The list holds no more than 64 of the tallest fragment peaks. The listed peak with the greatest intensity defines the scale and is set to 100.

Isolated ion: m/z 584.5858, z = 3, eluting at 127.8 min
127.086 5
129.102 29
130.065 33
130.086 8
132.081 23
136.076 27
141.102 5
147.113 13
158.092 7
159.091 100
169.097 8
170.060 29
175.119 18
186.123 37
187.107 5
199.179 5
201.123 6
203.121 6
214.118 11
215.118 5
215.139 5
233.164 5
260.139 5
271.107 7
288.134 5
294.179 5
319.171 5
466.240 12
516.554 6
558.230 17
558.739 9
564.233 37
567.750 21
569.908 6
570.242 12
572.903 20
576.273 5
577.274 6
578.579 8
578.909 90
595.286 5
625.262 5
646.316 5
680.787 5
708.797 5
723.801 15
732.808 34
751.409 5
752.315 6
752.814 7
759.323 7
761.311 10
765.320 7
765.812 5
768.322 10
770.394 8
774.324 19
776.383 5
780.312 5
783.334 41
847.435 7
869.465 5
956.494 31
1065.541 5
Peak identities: y1 at 175.119; y3 at 319.171; y4 at 466.240; y5 at 595.286; y7 at 783.334; y11^2 at 625.262; y13^2 at 732.808; b2 at 288.134; y1-NH3 at 158.092; y2-NH3 at 215.118; y5-H2O at 577.274; y7-H2O at 765.320; y12-NH3^2 at 680.787; y13-H2O^2 at 723.801; y14-H2O^2 at 774.324; a2 at 260.139; parent-H2O^3 at 578.579; parent-NH3^3 at 578.909; int SL at 201.123; Imm-W at 159.091
Ranking:
- WTSQDSLLGMEFSGR, carrying a potassium ion in place of a proton (+37.956 Da) at an undetermined site (90%)
Species: Homo sapiens
Observed mass: 1750.736 Da

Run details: The study covers Homo sapiens and Mus musculus. The proteins had been digested by trypsin. Mass spectrometer used: Q Exactive.